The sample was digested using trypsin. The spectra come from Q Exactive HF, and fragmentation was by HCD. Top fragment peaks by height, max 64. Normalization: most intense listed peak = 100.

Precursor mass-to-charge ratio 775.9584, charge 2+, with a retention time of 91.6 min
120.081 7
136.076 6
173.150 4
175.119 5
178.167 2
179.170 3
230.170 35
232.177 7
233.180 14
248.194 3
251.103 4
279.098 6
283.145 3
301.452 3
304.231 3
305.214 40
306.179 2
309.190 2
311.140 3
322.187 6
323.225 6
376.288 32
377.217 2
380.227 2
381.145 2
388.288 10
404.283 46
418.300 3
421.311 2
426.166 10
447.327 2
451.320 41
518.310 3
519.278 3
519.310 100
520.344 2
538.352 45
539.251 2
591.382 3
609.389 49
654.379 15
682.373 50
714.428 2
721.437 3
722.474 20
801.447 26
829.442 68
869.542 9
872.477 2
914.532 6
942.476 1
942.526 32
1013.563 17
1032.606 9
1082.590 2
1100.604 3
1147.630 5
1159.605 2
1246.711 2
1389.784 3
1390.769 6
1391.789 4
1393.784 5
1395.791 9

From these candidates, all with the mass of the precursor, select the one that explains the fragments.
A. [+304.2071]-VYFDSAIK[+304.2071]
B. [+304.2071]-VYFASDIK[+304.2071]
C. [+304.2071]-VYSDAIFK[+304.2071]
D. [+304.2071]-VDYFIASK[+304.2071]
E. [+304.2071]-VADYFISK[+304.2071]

Best fit: D
Series b and y, matched ions: 7 for A, 6 for B, 5 for C, 14 for D and 6 for E.

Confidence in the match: almost certain
Annotated peaks: 451.320 y1; 538.352 y2; 609.389 y3; 722.474 y4; 869.542 y5; 1032.606 y6; 1147.630 y7; 404.283 b1; 519.310 b2; 682.373 b3; 829.442 b4; 942.526 b5; 1013.563 b6; 1100.604 b7; 520.344 y2-H2O; 591.382 y3-H2O; 1082.590 b7-H2O; 376.288 a1; 654.379 a3; 801.447 a4; 914.532 a5; 251.103 int DY-CO; 279.098 int DY; 283.145 int YF-CO; 311.140 int YF; 426.166 int DYF; 539.251 int DYFI; 120.081 imm(F); 136.076 imm(Y); 305.214 whole tag